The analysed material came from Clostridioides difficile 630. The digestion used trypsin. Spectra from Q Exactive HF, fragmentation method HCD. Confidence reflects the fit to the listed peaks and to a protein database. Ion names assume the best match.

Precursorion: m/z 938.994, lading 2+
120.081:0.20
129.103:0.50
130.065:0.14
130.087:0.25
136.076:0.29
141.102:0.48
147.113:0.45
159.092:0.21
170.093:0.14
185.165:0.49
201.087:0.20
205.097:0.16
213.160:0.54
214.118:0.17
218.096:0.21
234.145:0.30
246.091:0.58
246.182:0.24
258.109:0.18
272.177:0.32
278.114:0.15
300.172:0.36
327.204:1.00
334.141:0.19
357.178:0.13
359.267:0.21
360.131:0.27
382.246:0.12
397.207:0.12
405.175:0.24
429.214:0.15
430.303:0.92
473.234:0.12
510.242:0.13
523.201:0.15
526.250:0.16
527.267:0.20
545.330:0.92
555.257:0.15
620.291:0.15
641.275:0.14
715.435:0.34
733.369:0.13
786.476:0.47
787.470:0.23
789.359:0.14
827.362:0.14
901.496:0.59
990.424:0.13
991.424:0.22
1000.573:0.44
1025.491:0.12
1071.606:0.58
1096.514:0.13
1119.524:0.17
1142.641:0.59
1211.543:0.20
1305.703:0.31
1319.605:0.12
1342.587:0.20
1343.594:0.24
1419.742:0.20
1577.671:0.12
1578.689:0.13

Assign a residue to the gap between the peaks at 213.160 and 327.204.
The residue mass of asparagine (N) is 114.043, which matches the gap of 114.044.

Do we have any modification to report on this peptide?
Yes, it bears deamidation on N14.

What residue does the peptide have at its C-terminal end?
K, lysine.

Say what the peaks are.
147.113 y1 +K
246.182 y2 +V
359.267 y3 +L
430.303 y4 +A
545.330 y5 +N[Deamidated]
715.435 y7 +GI
786.476 y8 +A
901.496 y9 +D
1000.573 y10 +V
1071.606 y11 +A
1142.641 y12 +A
1305.703 y13 +Y
1419.742 y14 +N
213.160 b2 +IV
327.204 b3 +N
129.103 y1-H2O
130.087 y1-NH3
555.257 b5-NH3
789.359 b7-NH3
185.165 a2
214.118 internal-VN
218.096 internal-NM-CO
246.091 internal-NM
278.114 internal-NY
357.178 internal-AAVD
360.131 internal-NMN
523.201 internal-NMNY
136.076 imm(Y)

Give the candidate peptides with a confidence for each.
IVNMNYAAVDAGIN[Deamidated]ALVK, probability 99%

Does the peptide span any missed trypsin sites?
No.

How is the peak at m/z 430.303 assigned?
What appears at m/z 430.303 is y4, namely the last 4 residues (ALVK), charge 1+.

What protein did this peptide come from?
Pyruvate:ferredoxin oxidoreductase (pfo, Q183B6), residues 596 to 613.